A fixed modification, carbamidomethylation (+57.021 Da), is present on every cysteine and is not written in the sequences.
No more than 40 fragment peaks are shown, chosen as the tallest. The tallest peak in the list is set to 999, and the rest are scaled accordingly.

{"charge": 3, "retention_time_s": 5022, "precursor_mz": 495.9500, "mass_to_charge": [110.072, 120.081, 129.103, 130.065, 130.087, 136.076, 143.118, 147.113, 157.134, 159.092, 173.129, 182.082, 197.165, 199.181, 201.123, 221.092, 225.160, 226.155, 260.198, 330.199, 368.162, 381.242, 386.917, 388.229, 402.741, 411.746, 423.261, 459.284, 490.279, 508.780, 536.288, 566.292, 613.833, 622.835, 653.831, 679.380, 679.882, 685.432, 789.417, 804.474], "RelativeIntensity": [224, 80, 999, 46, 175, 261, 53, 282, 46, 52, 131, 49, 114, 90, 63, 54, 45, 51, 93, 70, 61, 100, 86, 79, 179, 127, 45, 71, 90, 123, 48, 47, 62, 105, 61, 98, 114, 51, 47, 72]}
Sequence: KLLDHDNVKYLK, very likely
Modified residues: none
Chemical formula: C68H112N18O19
Calculated mass: 1484.8351 Da
Mass error: -4.7 ppm
From protein: Ganglioside-induced differentiation-associated protein 1 (GDAP1, Q8TB36)
Protein positions: 195-206
Observed mass: 1484.828 Da
Peak labels: 110.07 -> immonium H | 129.10 -> y_1-18 | 130.09 -> y_1-17 | 136.08 -> immonium Y | 147.11 -> y_1 | 225.16 -> b_2-17 | 260.20 -> y_2 | 423.26 -> y_3 | 490.28 -> parent-17^3+ | 508.78 -> y_8^2+ | 566.29 -> y_9^2+ | 613.83 -> b_10^2+ | 622.84 -> y_10^2+ | 679.38 -> y_11^2+ | 679.88 -> y_11^2+ M+1

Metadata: The sample originates from Homo sapiens. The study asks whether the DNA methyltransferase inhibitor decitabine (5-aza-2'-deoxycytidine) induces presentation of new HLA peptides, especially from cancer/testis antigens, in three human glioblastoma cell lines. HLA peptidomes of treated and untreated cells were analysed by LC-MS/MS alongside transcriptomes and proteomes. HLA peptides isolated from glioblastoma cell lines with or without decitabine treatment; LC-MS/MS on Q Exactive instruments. Sample details: material: glioblastoma cell line cells. The peptide ions were fragmented by HCD.